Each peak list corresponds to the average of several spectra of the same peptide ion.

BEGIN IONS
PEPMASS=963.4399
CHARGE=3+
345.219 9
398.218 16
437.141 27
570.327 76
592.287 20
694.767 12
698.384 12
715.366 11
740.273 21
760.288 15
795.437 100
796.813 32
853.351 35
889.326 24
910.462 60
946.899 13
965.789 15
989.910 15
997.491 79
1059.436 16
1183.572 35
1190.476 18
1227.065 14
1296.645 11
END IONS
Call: FC[Carbamidomethyl]EPPEEGLMC[Carbamidomethyl]ELLWSDPQPQLGR (confidence 0.99)
Calculated mass: 2887.2979 Da
What each peak is:
mz,ion
345.219,y3
398.218,y7(2+)
437.141,b3
570.327,y5
592.287,y10(2+)
698.384,y6
760.288,b6
795.437,y7
889.326,b7
910.462,y8
997.491,y9
1059.436,b9
1183.572,y10
1190.476,b10
1296.645,y11

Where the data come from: Organism(s): Zea mays. Precursors were fragmented using CID.